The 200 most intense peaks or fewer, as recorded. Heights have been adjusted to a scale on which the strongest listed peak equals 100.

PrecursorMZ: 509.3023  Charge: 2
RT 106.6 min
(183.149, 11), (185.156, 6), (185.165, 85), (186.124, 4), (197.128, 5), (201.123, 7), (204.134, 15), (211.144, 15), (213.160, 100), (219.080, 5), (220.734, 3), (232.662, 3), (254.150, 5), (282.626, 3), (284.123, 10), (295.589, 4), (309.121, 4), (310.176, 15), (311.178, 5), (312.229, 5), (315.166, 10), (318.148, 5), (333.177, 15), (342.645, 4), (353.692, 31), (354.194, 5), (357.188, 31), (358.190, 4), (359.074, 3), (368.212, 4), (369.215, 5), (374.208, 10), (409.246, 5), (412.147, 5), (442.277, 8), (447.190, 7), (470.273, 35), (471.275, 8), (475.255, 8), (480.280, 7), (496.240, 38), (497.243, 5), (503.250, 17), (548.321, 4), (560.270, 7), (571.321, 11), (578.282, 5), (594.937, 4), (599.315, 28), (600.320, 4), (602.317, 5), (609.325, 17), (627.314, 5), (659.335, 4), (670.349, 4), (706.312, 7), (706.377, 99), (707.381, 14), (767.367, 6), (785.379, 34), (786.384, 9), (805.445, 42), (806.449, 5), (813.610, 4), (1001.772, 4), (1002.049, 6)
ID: LVVPLYEGK
Conf.: near certain
Mods: none | Chemical formula: C49H80N10O13 | Monoisotopic mass: 1016.5906 Da | Explained intensity: 61% | From protein: ResB-like domain-containing protein (CT1560, Q8KC66) | Location: 179-187 | Species: Chlorobaculum tepidum | Neutral mass: 1016.590 Da | Stretches of unproven order: L1-V2, G8-K9
Assigned peaks: b2 at 213.160, y6 at 706.377, a2 at 185.165, y7 at 805.445, y4 at 496.240, y6++ at 353.692, y5 at 609.325, internal PLYE at 503.250, y2 at 204.134, internal PL at 211.144, y3 at 333.177, y6 isotope at 707.381, internal PL-CO at 183.149, y3-H2O at 315.166, internal PLY at 374.208, internal PLYEG at 560.270, internal VP at 197.128, y7 isotope at 806.449, y4 isotope at 497.243, y6++ isotope at 354.194, b3 at 312.229, y2-H2O at 186.124

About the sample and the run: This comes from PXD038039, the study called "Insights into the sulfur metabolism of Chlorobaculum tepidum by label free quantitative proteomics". The analysed material came from Chlorobaculum tepidum TLS. Sample conditions: material: whole cell lysate; time: 20 hours post incubation. Digestion of the proteins employed trypsin. The technique used to fragment the peptides was HCD.